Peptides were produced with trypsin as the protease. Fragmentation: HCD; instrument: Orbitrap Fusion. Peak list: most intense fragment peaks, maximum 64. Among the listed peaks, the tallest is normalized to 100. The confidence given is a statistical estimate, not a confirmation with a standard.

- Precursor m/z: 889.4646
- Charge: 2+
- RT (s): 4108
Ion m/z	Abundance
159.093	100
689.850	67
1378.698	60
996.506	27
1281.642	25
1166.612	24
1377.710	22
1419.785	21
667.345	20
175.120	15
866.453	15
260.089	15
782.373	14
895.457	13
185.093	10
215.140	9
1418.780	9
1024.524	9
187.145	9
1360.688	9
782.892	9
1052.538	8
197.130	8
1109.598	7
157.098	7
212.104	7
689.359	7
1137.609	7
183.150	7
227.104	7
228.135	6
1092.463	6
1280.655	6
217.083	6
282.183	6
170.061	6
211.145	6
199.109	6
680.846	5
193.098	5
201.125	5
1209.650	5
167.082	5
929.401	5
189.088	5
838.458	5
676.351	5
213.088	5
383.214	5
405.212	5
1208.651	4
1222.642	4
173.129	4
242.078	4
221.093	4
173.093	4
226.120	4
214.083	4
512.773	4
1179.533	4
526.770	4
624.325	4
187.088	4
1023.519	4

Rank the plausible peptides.
ITWPNGLTLDYVTER - 99%

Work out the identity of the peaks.
159.093 imm. W
173.129 internal-VT-CO
175.120 y1
187.145 a2
197.130 b2-H2O
201.125 internal-VT
212.104 internal-PN
215.140 b2
383.214 b3-H2O
405.212 y3
667.345 y5
680.846 y12-NH3^2+
689.359 y12^2+
782.373 y6
866.453 b8-NH3
895.457 y7
996.506 y8
1109.598 y9
1166.612 y10
1280.655 y11
1360.688 y12-NH3
1377.710 y12